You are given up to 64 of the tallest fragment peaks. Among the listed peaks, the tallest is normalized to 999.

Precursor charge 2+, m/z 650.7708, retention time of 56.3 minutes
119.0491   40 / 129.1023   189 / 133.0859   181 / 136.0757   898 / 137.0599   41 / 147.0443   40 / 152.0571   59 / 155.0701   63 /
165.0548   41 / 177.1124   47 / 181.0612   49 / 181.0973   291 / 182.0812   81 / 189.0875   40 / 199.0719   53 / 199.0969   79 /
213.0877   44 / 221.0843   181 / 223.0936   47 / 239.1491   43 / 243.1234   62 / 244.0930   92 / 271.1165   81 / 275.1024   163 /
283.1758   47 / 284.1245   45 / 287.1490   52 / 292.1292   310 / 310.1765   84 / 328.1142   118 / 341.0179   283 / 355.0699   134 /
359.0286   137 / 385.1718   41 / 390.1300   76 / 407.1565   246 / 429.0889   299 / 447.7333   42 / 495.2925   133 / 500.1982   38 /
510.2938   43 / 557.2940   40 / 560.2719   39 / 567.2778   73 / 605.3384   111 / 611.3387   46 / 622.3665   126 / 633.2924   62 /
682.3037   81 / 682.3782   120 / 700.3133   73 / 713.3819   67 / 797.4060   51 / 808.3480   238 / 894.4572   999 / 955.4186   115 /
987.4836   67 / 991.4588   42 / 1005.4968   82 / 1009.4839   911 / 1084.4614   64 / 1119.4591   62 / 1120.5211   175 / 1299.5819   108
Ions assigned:
  136.0757 imm(Y)
  182.0812 y1
  189.0875 a2
  199.0719 b2-H2O
  328.1142 b3-H2O
  808.3480 y6
  955.4186 y7
  1084.4614 y8
  1119.4591 b9
Suggested sequence: DTEFPRDEEY, 0.90
Formula: C56H77N13O23
Explained intensity: 19%
Bond coverage: 4 of 9
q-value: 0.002
Source protein: Zinc finger and BTB domain-containing protein 10 (ZBTB10, Q96DT7)
Precursor neutral mass: 1299.527 Da
Apparently also in the isolation window: YQDPDATSLKY, charge 2, m/z 650.81; its peaks: b2 292.1292, y2 310.1765, b3 407.1565, y4 510.2938, y5 611.3387, y6 682.3782, y7 797.4060, y8 894.4572, y9 1009.4839

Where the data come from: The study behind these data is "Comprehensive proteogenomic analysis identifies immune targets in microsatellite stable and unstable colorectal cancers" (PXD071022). Source species: Homo sapiens. Recorded for this sample: material: primary tumor tissue (rectum); clinical group: rectum adenocarcinoma; extract: HLA class I peptides (W6/32 immunoprecipitation). Sample preparation did not include digestion with a protease. Spectra were acquired on Orbitrap Ascend.